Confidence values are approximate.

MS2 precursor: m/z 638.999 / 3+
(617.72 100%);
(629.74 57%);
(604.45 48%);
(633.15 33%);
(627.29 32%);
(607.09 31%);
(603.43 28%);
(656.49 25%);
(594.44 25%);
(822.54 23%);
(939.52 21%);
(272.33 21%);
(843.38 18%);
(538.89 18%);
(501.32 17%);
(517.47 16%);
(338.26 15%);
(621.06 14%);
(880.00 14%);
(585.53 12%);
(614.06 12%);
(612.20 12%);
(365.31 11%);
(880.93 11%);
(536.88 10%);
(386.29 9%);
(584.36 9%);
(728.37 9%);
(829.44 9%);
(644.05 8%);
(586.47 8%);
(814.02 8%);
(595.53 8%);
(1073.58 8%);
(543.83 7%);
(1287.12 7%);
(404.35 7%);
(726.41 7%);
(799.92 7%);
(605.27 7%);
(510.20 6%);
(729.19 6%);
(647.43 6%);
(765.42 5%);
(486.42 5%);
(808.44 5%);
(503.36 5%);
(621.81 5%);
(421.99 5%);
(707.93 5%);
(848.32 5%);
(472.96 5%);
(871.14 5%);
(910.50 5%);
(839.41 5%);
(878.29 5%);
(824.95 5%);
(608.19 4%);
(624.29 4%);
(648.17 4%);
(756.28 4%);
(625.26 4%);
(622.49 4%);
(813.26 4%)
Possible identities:
1. (tmtpro)-VLSPQDQDVQDNPR: 99%
Modifications: a TMTpro tag on the N-terminus | Intensity explained: 45% | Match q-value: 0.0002 | Protein: 12S rRNA N(4)-cytidine methyltransferase METTL15 (METTL15, A6NJ78) | Protein positions: 382-395
What each peak is: 272.33: y2 +PR | 386.29: y3 +N | 501.32: y4 +D | 629.74: y5 +Q | 728.37: y6 +V | 843.38: y7 +D | 486.42: y8++ +Q | 543.83: y9++ +D | 656.49: y11++ +PQ | 404.35: b1 +(tmtpro)-V | 517.47: b2 +L | 604.45: b3 +S | 829.44: b5 +PQ | 536.88: b7++ +DQ | 594.44: b8++ +D | 644.05: b9++ +V | 707.93: b10++ +Q | 765.42: b11++ +D | 822.54: b12++ +N | 871.14: b13++ +P | 647.43: y11-H2O++ | 585.53: b8-H2O++ | 633.15: precursor-H2O+++ | 605.27: b3 iso1

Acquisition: Organism of origin: Homo sapiens. Conditions of this sample: material: cultured cells; health: pancreatic ductal adenocarcinoma (KRAS mutant); extract: total peptides (global proteome); multiplexed conditions: SCH772984 1 uM vs vehicle (DMSO), 1 h and 24 h; fraction: 8. The enzyme used for digestion was trypsin. The instrument was Orbitrap Fusion Lumos, and the fragmentation method was CID. Fragment tolerance: 0.5 m/z.